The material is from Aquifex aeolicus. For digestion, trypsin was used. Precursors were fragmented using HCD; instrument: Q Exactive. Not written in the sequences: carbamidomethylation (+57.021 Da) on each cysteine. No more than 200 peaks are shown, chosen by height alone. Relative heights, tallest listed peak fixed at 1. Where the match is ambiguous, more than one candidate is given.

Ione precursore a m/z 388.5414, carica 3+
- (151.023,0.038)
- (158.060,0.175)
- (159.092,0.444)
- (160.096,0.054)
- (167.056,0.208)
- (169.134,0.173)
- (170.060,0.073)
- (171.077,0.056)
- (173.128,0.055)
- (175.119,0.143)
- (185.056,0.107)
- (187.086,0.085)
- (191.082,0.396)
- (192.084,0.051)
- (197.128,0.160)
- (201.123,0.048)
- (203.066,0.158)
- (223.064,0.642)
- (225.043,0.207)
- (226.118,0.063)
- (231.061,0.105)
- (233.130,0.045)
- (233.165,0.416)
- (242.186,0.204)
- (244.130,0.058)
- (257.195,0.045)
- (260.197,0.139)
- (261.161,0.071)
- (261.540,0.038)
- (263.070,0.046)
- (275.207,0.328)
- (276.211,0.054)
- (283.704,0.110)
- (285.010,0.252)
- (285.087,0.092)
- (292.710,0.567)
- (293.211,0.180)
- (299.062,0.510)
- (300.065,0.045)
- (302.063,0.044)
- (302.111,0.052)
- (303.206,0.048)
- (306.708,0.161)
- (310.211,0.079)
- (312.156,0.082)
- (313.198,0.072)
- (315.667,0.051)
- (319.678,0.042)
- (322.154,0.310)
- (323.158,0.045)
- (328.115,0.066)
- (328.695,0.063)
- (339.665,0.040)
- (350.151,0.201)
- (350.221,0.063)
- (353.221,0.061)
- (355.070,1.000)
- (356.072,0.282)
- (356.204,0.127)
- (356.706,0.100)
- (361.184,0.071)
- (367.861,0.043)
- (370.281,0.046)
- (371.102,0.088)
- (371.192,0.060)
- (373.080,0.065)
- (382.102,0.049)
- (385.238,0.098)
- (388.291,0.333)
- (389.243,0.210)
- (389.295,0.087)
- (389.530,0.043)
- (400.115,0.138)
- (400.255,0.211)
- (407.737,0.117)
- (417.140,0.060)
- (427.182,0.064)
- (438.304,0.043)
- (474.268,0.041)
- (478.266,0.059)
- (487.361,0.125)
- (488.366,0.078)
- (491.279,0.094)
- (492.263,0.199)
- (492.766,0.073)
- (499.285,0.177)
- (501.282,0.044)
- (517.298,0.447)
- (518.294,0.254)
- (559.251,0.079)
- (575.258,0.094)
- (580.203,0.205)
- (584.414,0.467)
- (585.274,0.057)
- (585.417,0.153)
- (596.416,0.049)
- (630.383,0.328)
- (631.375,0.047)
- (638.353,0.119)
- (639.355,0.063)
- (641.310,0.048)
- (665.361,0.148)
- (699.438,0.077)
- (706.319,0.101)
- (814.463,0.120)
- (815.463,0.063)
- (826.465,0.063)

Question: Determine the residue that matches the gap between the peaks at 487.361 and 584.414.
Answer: The peaks are 97.053 apart, matching proline (P) with residue mass 97.053.

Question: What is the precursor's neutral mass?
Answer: 1162.602 Da, obtained as 3 × (m/z − 1.00728).

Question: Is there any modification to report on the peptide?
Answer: No modifications to list.

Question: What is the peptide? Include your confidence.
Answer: {"YWDDPVIKK": "very strong"}

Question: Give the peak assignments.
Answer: y_2 (275.207), y_4 (487.361), y_5 (584.414), y_5++ (292.710), y_6 (699.438), y_6++ (350.221), y_7 (814.463), y_7++ (407.737), b_2 (350.151), b_4 (580.203), y_2-H2O (257.195), y_3-H2O (370.281), y_8-NH3++ (492.263), a_2 (322.154), int. PVI (310.211), int. DPV (312.156), int. DDP (328.115), int. WDD (417.140), int. DDPV (427.182), int. PVIK (438.304), imm W (159.092), imm W isotope (160.096), y_2 isotope (276.211), y_5++ isotope (293.211), a_2 isotope (323.158), y_4 isotope (488.366), y_8-NH3++ isotope (492.766), y_5 isotope (585.417), y_7 isotope (815.463)